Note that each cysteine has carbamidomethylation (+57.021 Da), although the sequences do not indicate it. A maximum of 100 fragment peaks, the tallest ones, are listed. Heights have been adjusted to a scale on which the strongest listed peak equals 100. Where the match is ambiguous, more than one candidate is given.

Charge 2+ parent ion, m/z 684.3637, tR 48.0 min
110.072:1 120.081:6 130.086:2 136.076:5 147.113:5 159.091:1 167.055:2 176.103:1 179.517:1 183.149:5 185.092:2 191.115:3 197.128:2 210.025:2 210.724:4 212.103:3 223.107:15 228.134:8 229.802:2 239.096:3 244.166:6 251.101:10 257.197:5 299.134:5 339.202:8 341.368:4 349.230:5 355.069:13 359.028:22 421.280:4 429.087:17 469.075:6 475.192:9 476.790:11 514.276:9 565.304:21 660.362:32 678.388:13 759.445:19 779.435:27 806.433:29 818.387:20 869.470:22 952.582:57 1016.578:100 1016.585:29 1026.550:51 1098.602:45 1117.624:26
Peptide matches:
1. SYTPLQISM[Oxidation]ALK | 0.99
Formula: C61H102N14O19S; Monoisotopic mass: 1366.7166 Da; Cleavages seen: 6 of 11; From protein: polyribonucleotide nucleotidyltransferase (CHLRE_04g214501v5, A0A2K3DTU2); Protein's organism: Chlamydomonas reinhardtii
Identified fragments: {"1016.578": "y9", "952.582": "y9-CH4SO", "806.433": "y7", "1117.624": "y10", "565.304": "y5", "223.107": "a2", "678.388": "y6", "251.101": "b2", "339.202": "internal-PLQ", "136.076": "Y immonium", "147.113": "y1", "130.086": "y1-NH3"}

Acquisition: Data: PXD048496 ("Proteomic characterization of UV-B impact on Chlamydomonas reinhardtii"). The sample was obtained from Chlamydomonas reinhardtii. Sample conditions: material: cells, membrane-enriched pellet; treatment: UV-B; time: 16 h; medium: High Salt Medium. The proteins were cleaved with trypsin. Instrument: Q Exactive HF.